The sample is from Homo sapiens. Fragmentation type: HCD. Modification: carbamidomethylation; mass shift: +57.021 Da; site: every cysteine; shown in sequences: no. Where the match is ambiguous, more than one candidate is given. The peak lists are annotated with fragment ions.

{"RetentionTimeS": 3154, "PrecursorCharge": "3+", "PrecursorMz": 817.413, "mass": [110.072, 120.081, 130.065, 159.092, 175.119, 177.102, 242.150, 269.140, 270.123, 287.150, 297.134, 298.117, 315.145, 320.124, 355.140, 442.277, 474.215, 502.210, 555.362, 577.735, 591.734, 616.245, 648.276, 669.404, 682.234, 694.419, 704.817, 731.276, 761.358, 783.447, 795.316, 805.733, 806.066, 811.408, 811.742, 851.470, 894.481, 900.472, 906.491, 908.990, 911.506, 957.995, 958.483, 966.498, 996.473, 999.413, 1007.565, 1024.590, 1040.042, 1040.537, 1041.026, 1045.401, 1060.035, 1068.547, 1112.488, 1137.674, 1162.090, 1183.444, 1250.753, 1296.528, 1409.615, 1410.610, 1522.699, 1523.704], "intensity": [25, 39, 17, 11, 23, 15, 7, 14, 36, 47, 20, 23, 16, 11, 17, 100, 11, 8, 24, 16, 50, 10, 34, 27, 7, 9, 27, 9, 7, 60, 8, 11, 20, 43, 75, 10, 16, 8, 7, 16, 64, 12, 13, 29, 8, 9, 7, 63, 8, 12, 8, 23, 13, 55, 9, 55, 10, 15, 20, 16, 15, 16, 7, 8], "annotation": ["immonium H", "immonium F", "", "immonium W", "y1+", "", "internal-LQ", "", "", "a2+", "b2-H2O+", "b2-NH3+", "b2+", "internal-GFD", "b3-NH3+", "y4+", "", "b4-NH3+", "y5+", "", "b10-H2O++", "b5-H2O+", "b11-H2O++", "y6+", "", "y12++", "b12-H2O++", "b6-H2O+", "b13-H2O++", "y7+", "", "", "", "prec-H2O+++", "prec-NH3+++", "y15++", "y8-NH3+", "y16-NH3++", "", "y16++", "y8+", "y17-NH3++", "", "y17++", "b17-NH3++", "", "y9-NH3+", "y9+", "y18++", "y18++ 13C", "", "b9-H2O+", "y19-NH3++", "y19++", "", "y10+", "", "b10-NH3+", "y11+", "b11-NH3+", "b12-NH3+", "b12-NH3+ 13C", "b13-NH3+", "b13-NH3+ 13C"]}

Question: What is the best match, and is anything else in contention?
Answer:
  QWGFDDEANHLLLQNNLPAVR [0.99]

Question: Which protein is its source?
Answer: T-complex protein 1 subunit epsilon (CCT5, P48643), residues 303 to 323.

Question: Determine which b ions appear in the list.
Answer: b2.

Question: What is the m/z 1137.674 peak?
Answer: The annotation at m/z 1137.674 is y10+, which stands for the last 10 residues (LLQNNLPAVR), charge 1+.

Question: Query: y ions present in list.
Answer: y1, y4, y5, y6, y7, y8, y9, y10, y11, y12, y15, y16, y17, y18 and y19.